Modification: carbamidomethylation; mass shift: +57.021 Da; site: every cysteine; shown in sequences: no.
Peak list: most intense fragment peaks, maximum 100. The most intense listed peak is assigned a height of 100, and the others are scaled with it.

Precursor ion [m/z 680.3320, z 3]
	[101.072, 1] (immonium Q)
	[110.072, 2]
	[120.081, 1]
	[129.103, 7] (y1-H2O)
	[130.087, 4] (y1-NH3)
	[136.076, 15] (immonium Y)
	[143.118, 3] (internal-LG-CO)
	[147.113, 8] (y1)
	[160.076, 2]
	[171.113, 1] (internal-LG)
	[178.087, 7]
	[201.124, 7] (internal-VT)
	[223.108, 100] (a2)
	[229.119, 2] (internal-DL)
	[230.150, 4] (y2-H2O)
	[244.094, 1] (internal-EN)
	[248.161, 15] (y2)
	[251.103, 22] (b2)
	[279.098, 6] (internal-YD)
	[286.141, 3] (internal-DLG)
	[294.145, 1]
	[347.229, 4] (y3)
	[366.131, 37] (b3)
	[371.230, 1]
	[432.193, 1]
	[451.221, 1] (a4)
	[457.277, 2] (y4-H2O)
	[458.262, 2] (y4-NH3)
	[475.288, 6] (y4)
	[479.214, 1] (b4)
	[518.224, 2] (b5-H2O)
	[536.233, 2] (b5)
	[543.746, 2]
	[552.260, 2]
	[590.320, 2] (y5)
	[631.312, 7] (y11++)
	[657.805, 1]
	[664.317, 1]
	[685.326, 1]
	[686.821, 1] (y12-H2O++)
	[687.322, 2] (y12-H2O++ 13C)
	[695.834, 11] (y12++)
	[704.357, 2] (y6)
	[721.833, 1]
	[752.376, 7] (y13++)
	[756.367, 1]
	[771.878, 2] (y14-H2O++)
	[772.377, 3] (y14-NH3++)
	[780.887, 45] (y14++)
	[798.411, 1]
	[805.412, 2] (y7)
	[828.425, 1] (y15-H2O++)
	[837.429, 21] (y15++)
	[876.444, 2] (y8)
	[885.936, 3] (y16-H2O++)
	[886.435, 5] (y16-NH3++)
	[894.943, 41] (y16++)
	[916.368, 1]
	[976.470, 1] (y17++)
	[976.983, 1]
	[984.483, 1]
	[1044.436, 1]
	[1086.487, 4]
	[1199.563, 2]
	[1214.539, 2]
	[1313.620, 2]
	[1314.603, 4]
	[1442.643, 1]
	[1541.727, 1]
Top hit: SYDLGIENRDATNDQVTK
Chance of being right: 99%
Chemical formula: C84H135N25O34 | Calculated monoisotopic mass: 2037.9603 Da | Organism: Homo sapiens | Measured neutral mass: 2037.974 Da | Stretches of unproven order: N8-D10

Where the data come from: Organism: Homo sapiens. Sample conditions: method: Q Exactive, LC-MS/MS. MS2 fragmentation method: HCD.